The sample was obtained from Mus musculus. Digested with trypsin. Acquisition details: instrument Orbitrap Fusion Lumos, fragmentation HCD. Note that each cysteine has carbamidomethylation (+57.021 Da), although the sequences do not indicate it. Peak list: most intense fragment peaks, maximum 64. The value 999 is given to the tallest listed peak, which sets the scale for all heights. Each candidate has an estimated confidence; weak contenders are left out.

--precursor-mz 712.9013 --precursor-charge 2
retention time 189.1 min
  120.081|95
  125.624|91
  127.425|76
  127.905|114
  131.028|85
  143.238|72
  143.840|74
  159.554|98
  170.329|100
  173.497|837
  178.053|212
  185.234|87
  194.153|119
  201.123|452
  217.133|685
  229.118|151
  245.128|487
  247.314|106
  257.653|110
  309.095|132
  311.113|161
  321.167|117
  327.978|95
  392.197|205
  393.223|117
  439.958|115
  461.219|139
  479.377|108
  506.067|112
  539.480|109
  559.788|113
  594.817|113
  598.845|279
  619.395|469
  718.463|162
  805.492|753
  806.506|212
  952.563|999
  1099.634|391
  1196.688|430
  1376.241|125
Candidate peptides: {"EVPFFSVLLFAR": "high"}
Monoisotopic mass: 1423.7864 Da | Mass error: +1.2 ppm | Intensity explained: 60% | Bonds covered: 7 of 11 | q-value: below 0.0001 | Stretches of unproven order: E1-V2, F10-R12
Assignments: 120.081 imm F | 201.123 a_2 | 217.133 internal PF-28 | 229.118 b_2 | 245.128 internal PF | 392.197 internal PFF | 393.223 y_3 | 598.845 y_10^2 | 619.395 y_5 | 718.463 y_6 | 805.492 y_7 | 952.563 y_8 | 1099.634 y_9 | 1196.688 y_10